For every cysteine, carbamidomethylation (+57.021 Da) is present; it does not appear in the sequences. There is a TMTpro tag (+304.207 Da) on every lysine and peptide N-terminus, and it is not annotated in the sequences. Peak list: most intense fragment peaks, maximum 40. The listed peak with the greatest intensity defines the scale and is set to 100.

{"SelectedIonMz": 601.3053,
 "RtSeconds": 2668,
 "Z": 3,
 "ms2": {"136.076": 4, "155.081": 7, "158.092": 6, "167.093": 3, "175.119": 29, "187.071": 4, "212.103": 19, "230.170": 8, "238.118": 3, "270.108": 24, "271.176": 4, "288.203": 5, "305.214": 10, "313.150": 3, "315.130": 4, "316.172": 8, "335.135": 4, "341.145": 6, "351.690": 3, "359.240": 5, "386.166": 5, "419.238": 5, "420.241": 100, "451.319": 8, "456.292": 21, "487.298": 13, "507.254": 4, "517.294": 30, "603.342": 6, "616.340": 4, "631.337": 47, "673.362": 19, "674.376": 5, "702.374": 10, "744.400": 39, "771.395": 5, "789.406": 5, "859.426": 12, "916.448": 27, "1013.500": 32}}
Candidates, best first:
#1 DPNASPGDAGEQAIR: 99%
Mass error: +0.8 ppm | Observed mass: 1800.894 Da
Matched peaks:
- y1, 175.12
- y2, 288.20
- y3, 359.24
- y4, 487.30
- y5, 616.34
- y6, 673.36
- y7, 744.40
- y8, 859.43
- y9, 916.45
- y10, 1013.50
- y10^2+, 507.25
- b1, 420.24
- b2, 517.29
- b3, 631.34
- b4, 702.37
- b5, 789.41
- y1-NH3, 158.09
- y2-NH3, 271.18
- b5-H2O, 771.40
- a3, 603.34
- a4, 674.38
- internal-PG, 155.08
- internal-DA, 187.07
- internal-PN, 212.10
- internal-PGD, 270.11
- internal-ASPG, 313.15
- internal-GEQ, 315.13
- internal-PGDA, 341.15
- internal-AGEQ, 386.17
- tag ion, 305.21

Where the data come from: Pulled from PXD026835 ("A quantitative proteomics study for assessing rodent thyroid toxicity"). The sample material stems from Rattus norvegicus. Conditions of this sample: strain: Wistar (RjHan:WI), male; material: liver; fraction: 2. Digestion was done with trypsin. These are HCD spectra acquired on Q Exactive HF.